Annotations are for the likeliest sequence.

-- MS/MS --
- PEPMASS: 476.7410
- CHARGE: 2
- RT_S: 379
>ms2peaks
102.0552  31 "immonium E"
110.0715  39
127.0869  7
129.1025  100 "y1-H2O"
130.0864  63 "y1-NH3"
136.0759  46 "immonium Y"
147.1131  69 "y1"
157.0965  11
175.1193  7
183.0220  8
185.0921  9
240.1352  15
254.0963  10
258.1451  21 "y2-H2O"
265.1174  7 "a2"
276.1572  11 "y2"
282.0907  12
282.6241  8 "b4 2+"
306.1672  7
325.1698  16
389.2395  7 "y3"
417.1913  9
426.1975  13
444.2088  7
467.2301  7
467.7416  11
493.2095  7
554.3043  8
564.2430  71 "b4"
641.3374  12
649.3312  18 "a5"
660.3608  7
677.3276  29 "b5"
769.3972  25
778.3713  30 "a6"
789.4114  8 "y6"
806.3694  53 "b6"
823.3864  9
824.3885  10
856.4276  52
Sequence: YERN[+0.9840]IEK (firm, 99%)
Elemental formula: C41H65N11O15; Theoretical neutral mass: 951.4662 Da; Bond coverage: 4 of 6; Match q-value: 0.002; Protein: Prothrombin (F2, P00734); Location: 434-440; Measured neutral mass: 951.467 Da

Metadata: The material is from Homo sapiens. Sample conditions: material: ancient tooth. Cleaved with trypsin. Spectrometer: Orbitrap Exploris 480.